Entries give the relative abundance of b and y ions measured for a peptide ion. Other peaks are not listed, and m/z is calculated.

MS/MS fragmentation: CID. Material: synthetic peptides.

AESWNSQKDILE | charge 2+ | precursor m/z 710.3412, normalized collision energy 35
    261.145/250 (y(2))
    288.119/10 (b(3))
    374.229/10 (y(3))
    474.198/20 (b(4))
    489.255/20 (y(4))
    523.731/120 (b(9)^2+)
    566.785/320 (y(9)^2+)
    580.273/420 (b(10)^2+)
    588.241/60 (b(5))
    610.301/60 (y(10)^2+)
    617.350/80 (y(5))
    636.815/1000 (b(11)^2+)
    675.273/40 (b(6))
    745.409/40 (y(6))
    803.332/70 (b(7))
    832.441/80 (y(7))
    931.427/60 (b(8))
    946.484/80 (y(8))
    1046.454/110 (b(9))
    1132.563/20 (y(9))
    1159.538/920 (b(10))
    1219.595/40 (y(10))
    1272.622/130 (b(11))

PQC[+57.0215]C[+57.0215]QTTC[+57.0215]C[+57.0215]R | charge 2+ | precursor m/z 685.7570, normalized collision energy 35
    226.119/160 (b(2))
    335.150/70 (y(2))
    386.149/150 (b(3))
    493.186/10 (y(7)^2+)
    495.180/210 (y(3))
    546.180/70 (b(4))
    573.201/80 (y(8)^2+)
    596.228/350 (y(4))
    637.231/120 (y(9)^2+)
    674.238/90 (b(5))
    697.276/340 (y(5))
    775.286/30 (b(6))
    825.334/160 (y(6))
    876.334/20 (b(7))
    985.365/350 (y(7))
    1145.396/1000 (y(8))
    1273.454/20 (y(9))

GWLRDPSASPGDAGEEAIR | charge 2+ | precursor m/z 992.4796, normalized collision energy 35
    359.240/50 (y(3))
    488.283/100 (y(4))
    513.293/50 (b(4))
    628.320/810 (b(5))
    630.297/30 (y(13)^2+)
    674.347/20 (y(6))
    745.384/1000 (y(7))
    812.405/20 (b(7))
    813.363/20 (b(16)^2+)
    814.387/30 (y(16)^2+)
    860.411/20 (y(8))
    870.929/10 (y(17)^2+)
    883.442/60 (b(8))
    905.424/10 (b(18)^2+)
    917.432/30 (y(9))
    963.969/20 (y(18)^2+)
    970.474/230 (b(9))
    1014.485/130 (y(10))
    1067.527/20 (b(10))
    1101.517/90 (y(11))
    1124.548/20 (b(11))
    1172.554/30 (y(12))
    1239.575/900 (b(12))
    1356.639/880 (y(14))
    1471.666/50 (y(15))
    1496.676/50 (b(15))
    1625.719/40 (b(16))
    1809.840/30 (b(18))

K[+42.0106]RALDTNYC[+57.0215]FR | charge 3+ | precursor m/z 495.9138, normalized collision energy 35
    175.119/70 (y(1))
    241.613/150 (y(3)^2+)
    256.171/30 (b(4)^2+)
    313.685/210 (b(5)^2+)
    322.187/350 (y(2))
    323.144/400 (y(4)^2+)
    327.214/20 (b(2))
    364.208/430 (b(6)^2+)
    380.166/240 (y(5)^2+)
    398.251/80 (b(3))
    421.230/760 (b(7)^2+)
    430.690/290 (y(6)^2+)
    482.218/1000 (y(3))
    488.203/100 (y(7)^2+)
    502.762/250 (b(8)^2+)
    511.335/160 (b(4))
    582.777/130 (b(9)^2+)
    626.362/340 (b(5))
    645.281/810 (y(4))
    656.311/70 (b(10)^2+)
    658.314/10 (y(10)^2+)
    727.410/160 (b(6))
    759.324/180 (y(5))
    841.453/240 (b(7))
    860.372/20 (y(6))
    1004.516/20 (b(8))

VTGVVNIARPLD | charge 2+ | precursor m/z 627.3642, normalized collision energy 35
    201.123/20 (b(2))
    247.129/10 (y(2))
    258.145/40 (b(3))
    344.182/570 (y(3))
    357.213/130 (b(4))
    449.261/10 (y(8)^2+)
    456.282/120 (b(5))
    500.283/290 (y(4))
    504.303/40 (b(10)^2+)
    527.306/20 (y(10)^2+)
    560.846/270 (b(11)^2+)
    570.325/50 (b(6))
    571.320/570 (y(5))
    577.830/50 (y(11)^2+)
    683.409/210 (b(7))
    684.404/180 (y(6))
    754.446/160 (b(8))
    798.447/410 (y(7))
    897.515/420 (y(8))
    910.547/1000 (b(9))
    996.584/20 (y(9))
    1053.605/110 (y(10))

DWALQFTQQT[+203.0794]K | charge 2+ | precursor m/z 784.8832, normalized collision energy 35
    302.114/540 (b(2))
    373.151/660 (b(3))
    451.240/90 (y(2))
    486.235/1000 (b(4))
    542.269/20 (y(7)^2+)
    579.298/120 (y(3))
    614.293/810 (b(5))
    634.330/50 (y(9)^2+)
    707.357/170 (y(4))
    727.370/90 (y(10)^2+)
    761.362/680 (b(6))
    808.405/250 (y(5))
    862.409/550 (b(7))
    955.473/290 (y(6))
    990.468/430 (b(8))
    1083.532/250 (y(7))
    1118.526/530 (b(9))
    1196.616/70 (y(8))
    1267.653/70 (y(9))
    1422.654/190 (b(10))

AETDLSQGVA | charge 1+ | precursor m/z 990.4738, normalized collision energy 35
    374.203/20 (y(4))
    461.235/50 (y(5))
    530.246/40 (b(5))
    617.278/40 (b(6))
    745.336/110 (b(7))
    790.394/40 (y(8))
    802.358/140 (b(8))
    901.426/1000 (b(9))

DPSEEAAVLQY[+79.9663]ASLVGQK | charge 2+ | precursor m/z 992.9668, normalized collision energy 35
    332.193/200 (y(3))
    429.162/20 (b(4))
    431.261/150 (y(4))
    544.345/90 (y(5))
    558.204/60 (b(5))
    593.797/20 (y(10)^2+)
    629.241/100 (b(6))
    631.377/170 (y(6))
    678.850/10 (y(12)^2+)
    700.278/300 (b(7))
    702.414/190 (y(7))
    714.368/20 (y(13)^2+)
    778.890/30 (y(14)^2+)
    799.347/680 (b(8))
    843.411/70 (y(15)^2+)
    886.927/40 (y(16)^2+)
    912.431/320 (b(9))
    935.453/150 (y(17)^2+)
    945.444/300 (y(8))
    1040.490/130 (b(10))
    1073.503/250 (y(9))
    1186.587/1000 (y(10))
    1283.519/150 (b(11))
    1285.655/310 (y(11))
    1354.556/150 (b(12))
    1356.692/190 (y(12))
    1427.729/150 (y(13))
    1441.588/100 (b(13))
    1554.672/140 (b(14))
    1556.772/50 (y(14))
    1653.741/350 (b(15))
    1710.762/20 (b(16))
    1838.821/20 (b(17))

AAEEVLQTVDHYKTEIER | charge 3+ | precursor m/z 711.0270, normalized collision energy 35
    272.124/30 (b(3))
    401.167/80 (b(4))
    417.246/20 (y(3))
    469.751/20 (y(7)^2+)
    500.235/80 (b(5))
    538.280/70 (y(8)^2+)
    546.288/20 (y(4))
    595.794/80 (y(9)^2+)
    597.293/20 (b(11)^2+)
    613.319/60 (b(6))
    645.328/100 (y(10)^2+)
    647.336/130 (y(5))
    678.825/20 (b(12)^2+)
    695.852/320 (y(11)^2+)
    741.378/30 (b(7))
    742.873/70 (b(13)^2+)
    759.881/260 (y(12)^2+)
    775.431/30 (y(6))
    793.396/20 (b(14)^2+)
    816.423/1000 (y(13)^2+)
    842.425/20 (b(8))
    857.918/40 (b(15)^2+)
    865.957/460 (y(14)^2+)
    930.479/400 (y(15)^2+)
    938.494/20 (y(7))
    978.981/40 (b(17)^2+)
    995.000/400 (y(16)^2+)
    1030.518/30 (y(17)^2+)
    1075.553/40 (y(8))
    1356.643/20 (b(12))

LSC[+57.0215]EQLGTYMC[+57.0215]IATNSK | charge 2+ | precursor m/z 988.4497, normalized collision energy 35
    348.188/42 (y(3))
    361.154/28 (b(3))
    449.235/125 (y(4))
    490.197/28 (b(4))
    520.273/167 (y(5))
    618.255/181 (b(5))
    623.284/42 (y(11)^2+)
    633.357/208 (y(6))
    731.339/236 (b(6))
    788.361/111 (b(7))
    793.387/236 (y(7))
    808.376/56 (y(14)^2+)
    888.392/125 (y(15)^2+)
    889.408/111 (b(8))
    924.428/903 (y(8))
    931.908/181 (y(16)^2+)
    1052.472/111 (b(9))
    1087.491/306 (y(9))
    1183.512/111 (b(10))
    1188.539/167 (y(10))
    1245.560/1000 (y(11))
    1343.543/56 (b(11))
    1358.644/417 (y(12))
    1456.627/181 (b(12))
    1486.703/97 (y(13))
    1527.664/69 (b(13))
    1615.745/56 (y(14))
    1628.712/14 (b(14))
    1742.755/28 (b(15))
    1829.787/14 (b(16))